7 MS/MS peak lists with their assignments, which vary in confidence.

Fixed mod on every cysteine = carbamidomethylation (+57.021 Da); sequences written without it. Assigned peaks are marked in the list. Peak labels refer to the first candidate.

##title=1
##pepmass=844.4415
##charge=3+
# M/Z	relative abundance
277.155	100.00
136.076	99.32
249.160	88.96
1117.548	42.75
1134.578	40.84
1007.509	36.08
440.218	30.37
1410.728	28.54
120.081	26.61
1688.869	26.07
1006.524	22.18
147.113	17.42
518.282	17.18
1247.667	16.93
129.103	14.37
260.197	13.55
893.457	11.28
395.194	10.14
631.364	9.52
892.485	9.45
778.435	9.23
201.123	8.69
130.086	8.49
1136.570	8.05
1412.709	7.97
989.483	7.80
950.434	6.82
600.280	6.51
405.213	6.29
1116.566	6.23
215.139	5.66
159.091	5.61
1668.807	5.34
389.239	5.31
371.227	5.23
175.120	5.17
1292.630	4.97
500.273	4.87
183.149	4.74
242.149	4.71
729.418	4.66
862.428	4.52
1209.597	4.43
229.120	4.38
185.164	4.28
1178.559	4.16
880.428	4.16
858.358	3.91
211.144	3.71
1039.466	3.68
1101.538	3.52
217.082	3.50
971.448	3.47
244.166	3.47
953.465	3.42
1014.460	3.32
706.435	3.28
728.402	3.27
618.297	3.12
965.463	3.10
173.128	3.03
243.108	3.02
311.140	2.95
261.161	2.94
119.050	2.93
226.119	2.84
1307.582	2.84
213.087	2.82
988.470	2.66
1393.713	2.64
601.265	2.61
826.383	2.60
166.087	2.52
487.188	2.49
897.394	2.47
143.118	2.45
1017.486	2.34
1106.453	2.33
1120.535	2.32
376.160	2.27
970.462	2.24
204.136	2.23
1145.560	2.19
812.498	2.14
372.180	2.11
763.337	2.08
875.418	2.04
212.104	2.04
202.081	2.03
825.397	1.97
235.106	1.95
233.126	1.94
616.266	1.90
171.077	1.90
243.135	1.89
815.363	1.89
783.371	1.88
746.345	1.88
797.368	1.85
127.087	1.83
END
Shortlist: no confident match
Observed mass: 2530.303 Da

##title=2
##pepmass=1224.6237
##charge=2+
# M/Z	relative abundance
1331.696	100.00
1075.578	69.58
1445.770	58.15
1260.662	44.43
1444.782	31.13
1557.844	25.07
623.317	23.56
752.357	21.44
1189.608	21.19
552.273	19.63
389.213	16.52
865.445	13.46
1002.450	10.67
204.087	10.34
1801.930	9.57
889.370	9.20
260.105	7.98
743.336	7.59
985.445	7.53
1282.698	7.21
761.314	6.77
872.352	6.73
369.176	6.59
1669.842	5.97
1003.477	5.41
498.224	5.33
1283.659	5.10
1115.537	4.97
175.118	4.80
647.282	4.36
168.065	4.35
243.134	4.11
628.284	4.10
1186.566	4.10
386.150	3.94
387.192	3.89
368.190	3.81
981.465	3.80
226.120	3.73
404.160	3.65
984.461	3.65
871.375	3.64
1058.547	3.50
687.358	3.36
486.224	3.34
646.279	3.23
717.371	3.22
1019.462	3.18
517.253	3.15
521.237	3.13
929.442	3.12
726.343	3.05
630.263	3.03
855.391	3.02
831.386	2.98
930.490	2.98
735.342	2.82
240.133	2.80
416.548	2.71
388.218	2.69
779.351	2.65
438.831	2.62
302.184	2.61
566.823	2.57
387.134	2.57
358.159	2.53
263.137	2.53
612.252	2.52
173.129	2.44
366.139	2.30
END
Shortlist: unassigned
Observed mass: 2447.233 Da

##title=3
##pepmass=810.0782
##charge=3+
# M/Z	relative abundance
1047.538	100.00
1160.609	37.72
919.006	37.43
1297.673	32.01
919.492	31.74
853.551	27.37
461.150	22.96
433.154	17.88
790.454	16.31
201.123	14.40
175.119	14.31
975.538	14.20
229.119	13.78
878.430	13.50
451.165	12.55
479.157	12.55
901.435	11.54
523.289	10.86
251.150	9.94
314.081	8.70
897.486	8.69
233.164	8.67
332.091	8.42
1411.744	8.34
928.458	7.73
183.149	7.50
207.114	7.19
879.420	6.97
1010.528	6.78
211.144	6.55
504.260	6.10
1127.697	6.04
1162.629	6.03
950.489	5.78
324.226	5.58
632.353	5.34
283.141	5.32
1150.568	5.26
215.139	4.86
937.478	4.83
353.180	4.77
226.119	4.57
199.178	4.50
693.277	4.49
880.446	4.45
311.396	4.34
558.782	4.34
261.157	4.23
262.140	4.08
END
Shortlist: not identified
Observed mass: 2427.213 Da

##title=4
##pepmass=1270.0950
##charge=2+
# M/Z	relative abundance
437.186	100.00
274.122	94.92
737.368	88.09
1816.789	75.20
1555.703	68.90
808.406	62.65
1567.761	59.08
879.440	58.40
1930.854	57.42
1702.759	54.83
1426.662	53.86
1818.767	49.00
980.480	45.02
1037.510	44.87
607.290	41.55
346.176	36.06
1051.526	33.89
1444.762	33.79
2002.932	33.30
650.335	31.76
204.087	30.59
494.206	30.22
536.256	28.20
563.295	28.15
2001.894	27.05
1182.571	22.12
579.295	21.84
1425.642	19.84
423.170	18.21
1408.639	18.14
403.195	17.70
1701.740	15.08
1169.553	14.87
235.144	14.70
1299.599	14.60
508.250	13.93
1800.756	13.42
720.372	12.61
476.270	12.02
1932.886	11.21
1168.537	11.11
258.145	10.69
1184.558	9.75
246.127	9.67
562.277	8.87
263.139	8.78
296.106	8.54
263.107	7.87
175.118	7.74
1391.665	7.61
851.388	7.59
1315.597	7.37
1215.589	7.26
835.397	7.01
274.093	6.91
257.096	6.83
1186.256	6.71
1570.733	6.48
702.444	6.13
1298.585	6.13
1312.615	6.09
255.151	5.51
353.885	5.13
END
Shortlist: unassigned
Observed mass: 2538.175 Da

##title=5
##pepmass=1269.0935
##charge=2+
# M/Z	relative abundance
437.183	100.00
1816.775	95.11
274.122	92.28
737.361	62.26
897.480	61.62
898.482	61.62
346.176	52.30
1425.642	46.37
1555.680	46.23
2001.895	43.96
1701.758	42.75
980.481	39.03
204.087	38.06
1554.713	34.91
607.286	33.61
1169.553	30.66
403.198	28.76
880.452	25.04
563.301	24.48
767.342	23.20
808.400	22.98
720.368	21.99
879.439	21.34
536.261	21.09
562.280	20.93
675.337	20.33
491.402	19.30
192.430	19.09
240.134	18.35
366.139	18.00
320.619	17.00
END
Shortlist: none found
Observed mass: 2536.172 Da

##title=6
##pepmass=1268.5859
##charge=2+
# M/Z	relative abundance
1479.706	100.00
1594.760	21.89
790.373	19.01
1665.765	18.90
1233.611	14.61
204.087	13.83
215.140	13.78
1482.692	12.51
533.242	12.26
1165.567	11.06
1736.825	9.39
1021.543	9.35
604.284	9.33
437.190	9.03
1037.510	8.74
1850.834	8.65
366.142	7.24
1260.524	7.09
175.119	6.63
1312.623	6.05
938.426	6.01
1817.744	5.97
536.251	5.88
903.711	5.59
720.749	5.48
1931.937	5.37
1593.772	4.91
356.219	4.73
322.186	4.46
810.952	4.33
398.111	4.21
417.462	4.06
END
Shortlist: unknown
Observed mass: 2535.157 Da

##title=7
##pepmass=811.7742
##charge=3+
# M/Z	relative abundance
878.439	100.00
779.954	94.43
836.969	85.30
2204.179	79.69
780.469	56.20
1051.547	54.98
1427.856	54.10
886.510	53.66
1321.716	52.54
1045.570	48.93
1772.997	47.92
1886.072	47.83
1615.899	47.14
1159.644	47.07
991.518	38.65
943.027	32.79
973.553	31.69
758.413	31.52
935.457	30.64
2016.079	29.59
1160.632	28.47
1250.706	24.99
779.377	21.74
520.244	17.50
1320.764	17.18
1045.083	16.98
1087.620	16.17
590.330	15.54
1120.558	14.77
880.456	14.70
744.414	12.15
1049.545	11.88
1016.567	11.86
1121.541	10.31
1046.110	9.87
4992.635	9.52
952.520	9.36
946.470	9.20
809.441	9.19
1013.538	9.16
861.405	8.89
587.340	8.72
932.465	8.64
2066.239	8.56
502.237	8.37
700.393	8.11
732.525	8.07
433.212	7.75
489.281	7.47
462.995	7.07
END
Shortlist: unidentified
Observed mass: 2432.301 Da

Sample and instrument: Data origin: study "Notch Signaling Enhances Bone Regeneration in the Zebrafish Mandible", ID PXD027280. The sample was obtained from Danio rerio. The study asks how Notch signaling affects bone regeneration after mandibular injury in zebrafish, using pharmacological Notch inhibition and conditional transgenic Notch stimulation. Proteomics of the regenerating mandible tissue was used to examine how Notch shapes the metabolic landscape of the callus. Digestion of the proteins employed trypsin. Spectra from Q Exactive HF. Fragments with a clear isotope pattern were recalculated as singly charged ions.